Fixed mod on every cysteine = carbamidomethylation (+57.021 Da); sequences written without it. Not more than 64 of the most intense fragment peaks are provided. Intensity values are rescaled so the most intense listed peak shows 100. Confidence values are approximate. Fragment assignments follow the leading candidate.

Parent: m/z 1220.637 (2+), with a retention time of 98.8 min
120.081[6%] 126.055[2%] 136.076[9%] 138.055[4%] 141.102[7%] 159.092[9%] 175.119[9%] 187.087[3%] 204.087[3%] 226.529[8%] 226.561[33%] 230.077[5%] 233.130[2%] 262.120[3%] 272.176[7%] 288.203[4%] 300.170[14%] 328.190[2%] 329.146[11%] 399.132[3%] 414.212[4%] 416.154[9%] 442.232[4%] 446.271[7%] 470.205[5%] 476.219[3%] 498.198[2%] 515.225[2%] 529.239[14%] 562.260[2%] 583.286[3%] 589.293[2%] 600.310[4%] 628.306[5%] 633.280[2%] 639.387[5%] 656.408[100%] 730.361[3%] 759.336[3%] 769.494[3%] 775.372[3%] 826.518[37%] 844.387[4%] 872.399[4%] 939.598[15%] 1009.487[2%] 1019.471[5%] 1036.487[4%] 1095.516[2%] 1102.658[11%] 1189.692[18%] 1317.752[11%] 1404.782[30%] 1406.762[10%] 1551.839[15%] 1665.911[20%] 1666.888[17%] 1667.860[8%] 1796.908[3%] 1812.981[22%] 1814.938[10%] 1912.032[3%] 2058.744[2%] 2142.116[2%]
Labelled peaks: 175.119 y_1, 288.203 y_2, 446.271 y_4, 656.408 y_6, 769.494 y_7, 826.518 y_8, 939.598 y_9, 1102.658 y_10, 1189.692 y_11, 1317.752 y_12, 1404.782 y_13, 1551.839 y_14, 1912.032 y_17, 300.170 b_2, 414.212 b_3, 529.239 b_4, 628.306 b_5, 775.372 b_6, 1036.487 b_8, 639.387 y_6-NH3, 872.399 b_7-NH3, 272.176 a_2, 600.310 a_5, 230.077 int(ND), 262.120 int(FN), 329.146 int(NDV), 416.154 int(WND), 515.225 int(WNDV), 120.081 imm. F, 136.076 imm. Y, 159.092 imm. W
Likeliest peptide: LWNDVFNFSQSYIGIPLGTIR (confidence 99%)
Modified residues: none | Calculated monoisotopic mass: 2439.2587 Da | Share of listed intensity explained: 65% | Bonds covered: 17 of 20 | Order not shown by the fragments: L1-W2, P16-L17, G18-T19

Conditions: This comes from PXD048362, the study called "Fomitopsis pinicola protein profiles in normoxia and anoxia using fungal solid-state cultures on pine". Species of origin: Fomitopsis pinicola. The sample was digested using trypsin. Instrument = Orbitrap Exploris 480.